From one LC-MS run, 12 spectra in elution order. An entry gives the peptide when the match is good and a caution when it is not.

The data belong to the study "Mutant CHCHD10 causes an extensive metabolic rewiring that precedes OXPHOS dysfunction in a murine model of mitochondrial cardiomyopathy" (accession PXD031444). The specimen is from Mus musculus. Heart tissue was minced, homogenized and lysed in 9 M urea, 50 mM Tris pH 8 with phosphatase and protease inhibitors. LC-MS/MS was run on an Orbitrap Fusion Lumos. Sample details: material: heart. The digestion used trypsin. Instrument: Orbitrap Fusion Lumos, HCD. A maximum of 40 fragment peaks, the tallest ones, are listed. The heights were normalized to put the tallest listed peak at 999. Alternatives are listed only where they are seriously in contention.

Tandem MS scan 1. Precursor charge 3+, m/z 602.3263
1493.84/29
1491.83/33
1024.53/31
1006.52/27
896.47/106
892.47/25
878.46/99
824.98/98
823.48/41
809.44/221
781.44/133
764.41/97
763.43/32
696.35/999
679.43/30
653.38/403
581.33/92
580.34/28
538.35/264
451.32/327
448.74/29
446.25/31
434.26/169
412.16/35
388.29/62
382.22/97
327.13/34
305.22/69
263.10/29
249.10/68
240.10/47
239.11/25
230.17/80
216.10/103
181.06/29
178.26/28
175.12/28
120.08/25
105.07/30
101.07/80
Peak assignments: 101.07 is Imm-Q; 120.08 is Imm-F; 216.10 is int(SQ); 263.10 is int(FD); 305.22 is whole tag; 382.22 is y(4)-H2O²⁺; 434.26 is b(1); 446.25 is y(5)-H2O²⁺; 451.32 is y(1); 538.35 is y(2); 581.33 is b(2); 653.38 is y(3); 696.35 is b(3); 763.43 is y(4)-H2O; 764.41 is y(4)-NH3; 781.44 is y(4); 809.44 is b(4); 878.46 is b(5)-H2O; 892.47 is y(5)-NH3; 896.47 is b(5); 1006.52 is b(6)-H2O; 1024.53 is b(6)
Rank 1: [+304.2071]-EFDISQQN[+0.9840]SK[+304.2071]
Assignment confidence: 98%
Organism: Mus musculus

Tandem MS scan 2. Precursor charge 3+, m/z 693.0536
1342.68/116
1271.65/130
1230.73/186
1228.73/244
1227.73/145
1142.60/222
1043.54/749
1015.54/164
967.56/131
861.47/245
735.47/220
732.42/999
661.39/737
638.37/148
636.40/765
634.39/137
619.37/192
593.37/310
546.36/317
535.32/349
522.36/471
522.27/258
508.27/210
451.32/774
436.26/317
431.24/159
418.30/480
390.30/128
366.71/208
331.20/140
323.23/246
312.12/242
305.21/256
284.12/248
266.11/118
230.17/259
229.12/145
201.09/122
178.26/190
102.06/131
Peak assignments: 102.06 is Imm-E; 201.09 is int(AE); 229.12 is int(VE); 305.21 is whole tag; 312.12 is int(AEE[-18.0106]); 390.30 is a(1); 418.30 is b(1); 451.32 is y(1); 522.36 is y(2); 546.36 is b(2); 619.37 is y(3)-NH3; 636.40 is y(3); 661.39 is b(3); 732.42 is b(4); 735.47 is y(4); 861.47 is b(5); 1015.54 is a(7); 1043.54 is b(7); 1142.60 is b(8); 1271.65 is b(9); 1342.68 is b(10)
Rank 1: [+304.2071]-LQDAEE[-18.0106]AVEAVNAK[+304.2071]
Assignment confidence: 90%

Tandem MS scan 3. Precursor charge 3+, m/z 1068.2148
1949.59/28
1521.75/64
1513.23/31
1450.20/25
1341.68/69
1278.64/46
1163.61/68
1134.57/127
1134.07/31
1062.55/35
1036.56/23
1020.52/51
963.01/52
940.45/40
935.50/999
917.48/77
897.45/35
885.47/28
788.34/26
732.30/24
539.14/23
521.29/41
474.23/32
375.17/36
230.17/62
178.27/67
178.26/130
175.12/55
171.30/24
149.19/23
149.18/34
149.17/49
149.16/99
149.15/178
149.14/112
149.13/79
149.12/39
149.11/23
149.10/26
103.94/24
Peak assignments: 175.12 is y(1); 375.17 is int(PNY); 474.23 is int(PNYV); 521.29 is b(2); 885.47 is b(5); 917.48 is y(8)-H2O; 935.50 is y(8); 963.01 is b(12)²⁺; 1020.52 is b(13)²⁺; 1062.55 is prec-NH3³⁺; 1134.57 is b(15)²⁺; 1163.61 is y(10); 1278.64 is y(11); 1341.68 is y(21)²⁺
Rank 1: [+304.2071]-TDLNHENLK[+304.2071]GGDDLDPNYVLSSR with a sodium ion in place of a proton (+21.982 Da) (unlocalised)
Assignment confidence: 40%
Also possible: something unlisted (prob. 60%)

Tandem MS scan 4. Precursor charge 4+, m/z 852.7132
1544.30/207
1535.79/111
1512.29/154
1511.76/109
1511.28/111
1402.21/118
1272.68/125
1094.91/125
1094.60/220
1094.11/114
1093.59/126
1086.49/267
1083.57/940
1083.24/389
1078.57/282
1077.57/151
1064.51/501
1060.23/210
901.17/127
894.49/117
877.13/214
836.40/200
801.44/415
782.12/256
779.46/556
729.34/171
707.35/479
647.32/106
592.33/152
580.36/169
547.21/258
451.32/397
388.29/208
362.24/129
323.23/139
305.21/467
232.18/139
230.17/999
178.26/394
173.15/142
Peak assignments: 305.21 is whole tag; 362.24 is b(1); 451.32 is y(1); 580.36 is y(2); 592.33 is b(3); 707.35 is b(4); 779.46 is y(4); 782.12 is y(12)³⁺; 836.40 is b(5); 877.13 is b(15)³⁺; 894.49 is y(5); 901.17 is y(15)³⁺; 1064.51 is b(7)
Rank 1: [+304.2071]-GTEDELDK[+304.2071]YSEALK[+304.2071]DAQEK[+304.2071] + a sodium ion in place of a proton (+21.982 Da) (site open)
Assignment confidence: 90%

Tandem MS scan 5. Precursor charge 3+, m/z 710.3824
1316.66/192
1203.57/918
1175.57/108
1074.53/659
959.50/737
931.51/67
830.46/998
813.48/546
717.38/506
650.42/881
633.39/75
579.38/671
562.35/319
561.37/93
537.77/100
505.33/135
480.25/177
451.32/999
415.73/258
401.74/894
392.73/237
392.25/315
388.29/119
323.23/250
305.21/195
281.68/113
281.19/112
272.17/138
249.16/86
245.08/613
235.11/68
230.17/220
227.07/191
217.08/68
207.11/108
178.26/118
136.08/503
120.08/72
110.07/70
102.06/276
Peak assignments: 102.06 is Imm-E; 136.08 is Imm-Y; 207.11 is int(YA-CO); 217.08 is int(ED-CO); 227.07 is int(ED-H2O); 235.11 is int(YA); 245.08 is int(ED); 281.68 is y(2)-NH3²⁺; 305.21 is whole tag; 392.25 is b(1); 451.32 is y(1); 505.33 is b(2); 561.37 is y(2)-H2O; 562.35 is y(2)-NH3; 579.38 is y(2); 633.39 is y(3)-NH3; 650.42 is y(3); 717.38 is b(4); 813.48 is y(4); 830.46 is b(5); 931.51 is a(6); 959.50 is b(6); 1074.53 is b(7); 1175.57 is a(8); 1203.57 is b(8); 1316.66 is b(9)
Rank 1: [+304.2071]-SID[-18.0106]DLEDELYAQK[+304.2071]
Assignment confidence: 45%
Also possible: [+304.2071]-SIDD[-18.0106]LEDELYAQK[+304.2071] (prob. 45%)
Organism: Mus musculus

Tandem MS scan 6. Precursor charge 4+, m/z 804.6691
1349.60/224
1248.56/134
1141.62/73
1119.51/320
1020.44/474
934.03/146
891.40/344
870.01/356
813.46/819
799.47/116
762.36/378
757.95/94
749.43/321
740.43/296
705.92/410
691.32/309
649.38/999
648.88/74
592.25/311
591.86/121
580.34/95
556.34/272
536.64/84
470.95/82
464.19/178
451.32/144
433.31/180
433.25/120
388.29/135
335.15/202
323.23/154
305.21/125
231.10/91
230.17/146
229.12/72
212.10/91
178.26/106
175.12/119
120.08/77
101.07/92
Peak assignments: 101.07 is Imm-Q; 175.12 is y(1); 229.12 is int(DL); 231.10 is int(TE); 305.21 is whole tag; 335.15 is y(2); 433.25 is b(6)³⁺; 433.31 is b(1); 464.19 is y(3); 470.95 is b(7)³⁺; 556.34 is b(4)²⁺; 580.34 is b(10)³⁺; 591.86 is b(5)²⁺; 592.25 is y(4); 649.38 is b(6)²⁺; 691.32 is y(5); 705.92 is b(7)²⁺; 740.43 is b(8)-H2O²⁺; 749.43 is b(8)²⁺; 762.36 is y(6); 813.46 is b(9)²⁺; 870.01 is b(10)²⁺; 891.40 is y(7); 934.03 is b(11)²⁺; 1020.44 is y(8); 1119.51 is y(9); 1248.56 is y(10); 1349.60 is y(11)
Rank 1: [+304.2071]-KK[+304.2071]MDADLSQLQTEVEEAVQEC[+57.0215]R
Assignment confidence: 85%
Also possible: K[+304.2071]K[+304.2071]MDADLSQLQTEVEEAVQEC[+57.0215]R (prob. 15%)
Organism: Mus musculus

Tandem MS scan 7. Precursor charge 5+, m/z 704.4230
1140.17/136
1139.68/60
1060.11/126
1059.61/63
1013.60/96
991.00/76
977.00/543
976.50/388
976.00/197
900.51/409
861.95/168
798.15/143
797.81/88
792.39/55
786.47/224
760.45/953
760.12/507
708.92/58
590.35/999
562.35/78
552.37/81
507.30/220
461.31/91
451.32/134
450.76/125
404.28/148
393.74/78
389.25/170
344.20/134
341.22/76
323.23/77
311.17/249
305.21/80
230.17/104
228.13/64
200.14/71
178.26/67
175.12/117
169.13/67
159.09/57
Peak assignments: 159.09 is Imm-W; 305.21 is whole tag; 311.17 is int(PVN); 341.22 is int(NLL); 404.28 is b(1); 451.32 is y(1); 461.31 is b(2); 552.37 is y(2); 562.35 is a(3); 590.35 is b(3); 708.92 is y(9)²⁺; 760.12 is y(14)³⁺; 760.45 is y(14)³⁺ M+1; 786.47 is b(5); 797.81 is y(15)³⁺; 798.15 is y(15)³⁺ M+1; 900.51 is b(6); 1013.60 is b(7); 1139.68 is y(14)²⁺; 1140.17 is y(14)²⁺ M+1
Rank 1: [+304.2071]-VGEPVNLLIPFQGK[+304.2071]PRPQVTWTK[+304.2071] with an M+1 precursor
Assignment confidence: 70%
Also possible: [+304.2071]-VGEPVNLLIPFQ[+0.9840]GK[+304.2071]PRPQVTWTK[+304.2071] (prob. 15%); something unlisted (prob. 15%)
Organism: Mus musculus

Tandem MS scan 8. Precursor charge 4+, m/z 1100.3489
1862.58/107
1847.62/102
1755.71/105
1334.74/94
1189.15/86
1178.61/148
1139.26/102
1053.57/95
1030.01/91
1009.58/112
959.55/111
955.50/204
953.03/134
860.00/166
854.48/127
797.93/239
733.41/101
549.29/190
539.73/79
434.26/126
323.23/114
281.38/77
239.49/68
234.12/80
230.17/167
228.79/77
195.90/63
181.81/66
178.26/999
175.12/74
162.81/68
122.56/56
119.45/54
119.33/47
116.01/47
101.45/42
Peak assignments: 434.26 is b(1); 549.29 is b(2); 733.41 is b(7)²⁺; 797.93 is b(8)²⁺; 854.48 is b(9)²⁺; 860.00 is y(10)²⁺; 953.03 is y(12)²⁺; 955.50 is b(11)²⁺; 959.55 is y(5); 1009.58 is y(13)²⁺; 1053.57 is b(13)-H2O²⁺
Rank 1: [+304.2071]-EN[+0.9840]K[+304.2071]NLQEEISDLTEQLGEGGK[+304.2071]NVHELEK[+304.2071]
Assignment confidence: 80%
Also possible: [+304.2071]-ENK[+304.2071]N[+0.9840]LQEEISDLTEQLGEGGK[+304.2071]NVHELEK[+304.2071] (prob. 5%); something unlisted (prob. 15%)
Organism: Mus musculus

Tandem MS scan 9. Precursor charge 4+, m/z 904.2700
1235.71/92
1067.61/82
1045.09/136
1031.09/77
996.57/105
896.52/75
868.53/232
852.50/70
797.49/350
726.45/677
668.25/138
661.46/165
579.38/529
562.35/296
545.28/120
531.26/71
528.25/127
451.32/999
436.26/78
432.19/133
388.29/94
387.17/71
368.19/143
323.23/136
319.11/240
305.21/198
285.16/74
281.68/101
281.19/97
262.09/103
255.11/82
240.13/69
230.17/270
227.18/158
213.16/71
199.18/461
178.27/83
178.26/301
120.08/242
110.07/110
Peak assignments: 110.07 is Imm-H; 120.08 is Imm-F; 199.18 is a(2); 213.16 is int(IV); 227.18 is b(2); 240.13 is int(PAA); 262.09 is int(NM[+15.9949]); 281.68 is y(2)-NH3²⁺; 285.16 is int(LGN); 305.21 is whole tag; 319.11 is int(GNM[+15.9949]); 368.19 is int(PAAQ); 432.19 is int(LGNM[+15.9949]); 451.32 is y(1); 528.25 is b(5)-NH3; 545.28 is b(5); 562.35 is y(2)-NH3; 579.38 is y(2); 726.45 is y(3); 797.49 is y(4); 852.50 is b(8)-H2O; 868.53 is y(5); 996.57 is y(6); 1067.61 is y(7); 1235.71 is y(9)
Rank 1: LLGNM[+15.9949]IVIVLGHHLGK[+304.2071]DFTPAAQAAFQK[+304.2071]
Assignment confidence: 90%

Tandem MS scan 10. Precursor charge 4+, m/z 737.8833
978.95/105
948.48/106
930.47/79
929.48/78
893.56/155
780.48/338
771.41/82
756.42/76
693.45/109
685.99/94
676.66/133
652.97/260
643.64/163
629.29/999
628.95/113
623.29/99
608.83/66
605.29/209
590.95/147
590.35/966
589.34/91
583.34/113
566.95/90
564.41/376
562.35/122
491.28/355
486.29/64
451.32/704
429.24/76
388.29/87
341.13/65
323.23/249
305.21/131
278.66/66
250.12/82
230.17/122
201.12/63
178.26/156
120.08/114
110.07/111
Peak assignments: 201.12 is int(TV); 305.21 is whole tag; 451.32 is y(1); 491.28 is b(2); 562.35 is a(3); 564.41 is y(2); 590.35 is b(3); 608.83 is y(8)²⁺; 693.45 is y(3); 771.41 is y(11)²⁺; 780.48 is y(4); 893.56 is y(5); 930.47 is b(6)-H2O; 948.48 is b(6)
Rank 1: [+304.2071]-GEVPC[+57.0215]TVTTASPLDDAVLSELK[+304.2071] with a calcium ion in place of two protons (+37.947 Da); the site is not settled
Assignment confidence: 40%
Also possible: something unlisted (prob. 60%)

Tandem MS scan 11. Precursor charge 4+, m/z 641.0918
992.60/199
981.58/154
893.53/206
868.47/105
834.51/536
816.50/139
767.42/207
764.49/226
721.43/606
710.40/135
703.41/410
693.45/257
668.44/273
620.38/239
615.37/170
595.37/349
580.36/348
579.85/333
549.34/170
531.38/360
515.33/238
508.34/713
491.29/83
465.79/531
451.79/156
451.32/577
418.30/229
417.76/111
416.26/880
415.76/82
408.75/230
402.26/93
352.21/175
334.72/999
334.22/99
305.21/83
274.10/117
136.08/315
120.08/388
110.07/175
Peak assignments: 120.08 is Imm-F; 136.08 is Imm-Y; 274.10 is int(SAD); 305.21 is whole tag; 418.30 is b(1); 451.32 is y(1); 508.34 is y(2); 595.37 is y(3); 710.40 is y(4); 767.42 is y(5); 868.47 is y(6)
Rank 1: [+304.2071]-LM[+15.9949]ATLFSTYASADTGDSGK[+304.2071] with an M+1 precursor
Assignment confidence: 85%
Also possible: something unlisted (prob. 15%)
Organism: Mus musculus

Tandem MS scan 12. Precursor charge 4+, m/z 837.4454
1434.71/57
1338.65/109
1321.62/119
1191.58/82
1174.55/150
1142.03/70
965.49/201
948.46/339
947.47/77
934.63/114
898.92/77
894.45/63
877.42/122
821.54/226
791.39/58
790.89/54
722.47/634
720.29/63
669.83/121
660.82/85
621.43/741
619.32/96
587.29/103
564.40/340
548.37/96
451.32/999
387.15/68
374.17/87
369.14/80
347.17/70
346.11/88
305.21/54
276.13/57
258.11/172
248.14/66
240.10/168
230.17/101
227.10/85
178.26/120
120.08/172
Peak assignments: 120.08 is Imm-F; 227.10 is int(PE); 240.10 is int(EQ-H2O); 248.14 is a(2); 258.11 is int(EQ); 276.13 is b(2); 305.21 is whole tag; 347.17 is b(3); 369.14 is int(EQE-H2O); 374.17 is int(PEF); 387.15 is int(EQE); 451.32 is y(1); 564.40 is y(2); 587.29 is b(11)-H2O²⁺; 619.32 is int(PIHAEA); 621.43 is y(3); 660.82 is b(12)-H2O²⁺; 669.83 is b(12)²⁺; 722.47 is y(4); 790.89 is b(14)²⁺; 791.39 is b(14)²⁺ M+1; 821.54 is y(5); 877.42 is b(8)-NH3; 894.45 is b(8); 898.92 is b(16)-H2O²⁺; 934.63 is y(6); 947.47 is b(9)-H2O; 948.46 is b(9)-NH3; 965.49 is b(9); 1142.03 is b(20)-NH3²⁺; 1174.55 is b(11)-NH3; 1191.58 is b(11); 1321.62 is b(12)-NH3; 1338.65 is b(12); 1434.71 is b(13)-NH3
Rank 1: QFAPIHAEAPEFIEM[+15.9949]SVEQEILVTGIK[+304.2071]
Assignment confidence: 99%
Organism: Mus musculus